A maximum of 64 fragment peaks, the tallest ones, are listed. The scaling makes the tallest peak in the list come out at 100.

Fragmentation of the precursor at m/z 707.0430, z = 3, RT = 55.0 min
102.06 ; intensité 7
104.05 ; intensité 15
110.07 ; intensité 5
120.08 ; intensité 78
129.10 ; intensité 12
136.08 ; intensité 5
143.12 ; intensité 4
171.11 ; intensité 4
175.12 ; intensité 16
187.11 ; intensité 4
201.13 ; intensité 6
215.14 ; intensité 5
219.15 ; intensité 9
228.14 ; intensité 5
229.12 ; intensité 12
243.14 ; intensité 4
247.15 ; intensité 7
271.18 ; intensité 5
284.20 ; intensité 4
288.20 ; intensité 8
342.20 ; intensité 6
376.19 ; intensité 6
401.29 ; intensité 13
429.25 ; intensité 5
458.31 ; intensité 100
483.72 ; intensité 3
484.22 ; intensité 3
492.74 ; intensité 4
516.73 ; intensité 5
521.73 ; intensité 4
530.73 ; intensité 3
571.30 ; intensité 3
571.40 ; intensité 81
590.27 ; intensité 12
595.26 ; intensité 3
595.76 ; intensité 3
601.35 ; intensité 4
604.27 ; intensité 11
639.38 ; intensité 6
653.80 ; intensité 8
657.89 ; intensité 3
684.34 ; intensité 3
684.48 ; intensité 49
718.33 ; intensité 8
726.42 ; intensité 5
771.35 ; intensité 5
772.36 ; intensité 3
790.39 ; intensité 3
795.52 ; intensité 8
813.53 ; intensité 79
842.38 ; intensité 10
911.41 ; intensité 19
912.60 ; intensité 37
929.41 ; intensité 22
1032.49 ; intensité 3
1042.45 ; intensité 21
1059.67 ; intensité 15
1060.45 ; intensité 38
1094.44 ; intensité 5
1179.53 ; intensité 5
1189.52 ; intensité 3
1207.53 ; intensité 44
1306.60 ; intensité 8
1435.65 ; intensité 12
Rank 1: LNFSHGDASMFVELIGLLR 99%
Mods: none; Chemical formula: C96H151N25O27S; Calculated mass: 2118.0932 Da; Mass error: +6.6 ppm; Explained intensity: 90%; Cleavages seen: 13 of 18; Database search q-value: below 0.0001; From protein: Pyruvate kinase (pyk, Q728T8); Location: 32-50; Organism: Nitratidesulfovibrio vulgaris; Measured neutral mass: 2118.107 Da
Fragment ions: 102.06 -> imm(E) | 104.05 -> imm(M) | 110.07 -> imm(H) | 120.08 -> imm(F) | 143.12 -> int(IG-CO) | 171.11 -> int(IG) | 175.12 -> y_1 | 201.13 -> int(VE-CO) | 215.14 -> int(EL-CO) | 219.15 -> int(FV-CO) | 228.14 -> b_2 | 229.12 -> int(VE) | 243.14 -> int(EL) | 247.15 -> int(FV) | 271.18 -> y_2-NH3 | 284.20 -> int(LIG) | 288.20 -> y_2 | 342.20 -> int(VEL) | 376.19 -> int(FVE) | 401.29 -> y_3 | 458.31 -> y_4 | 521.73 -> b_10-H2O++ | 530.73 -> b_10++ | 571.40 -> y_5 | 595.26 -> b_11-H2O++ | 595.76 -> b_11-NH3++ | 604.27 -> b_11++ | 653.80 -> b_12++ | 684.48 -> y_6 | 718.33 -> b_13++ | 771.35 -> b_7 | 795.52 -> y_7-H2O | 813.53 -> y_7 | 842.38 -> b_8 | 911.41 -> b_9-H2O | 912.60 -> y_8 | 929.41 -> b_9 | 1042.45 -> b_10-H2O | 1059.67 -> y_9 | 1060.45 -> b_10 | 1179.53 -> a_11 | 1189.52 -> b_11-H2O | 1207.53 -> b_11 | 1306.60 -> b_12 | 1435.65 -> b_13

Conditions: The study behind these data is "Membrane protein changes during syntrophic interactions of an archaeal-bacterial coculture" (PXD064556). The study's record names Nitratidesulfovibrio vulgaris str. Hildenborough and Methanococcus maripaludis S2. The sample: material: whole cells; medium: CCMA medium, anaerobic, 37 °C; time: stationary phase. Cleavage enzyme: trypsin. Run on Orbitrap Exploris 480, fragmented with HCD.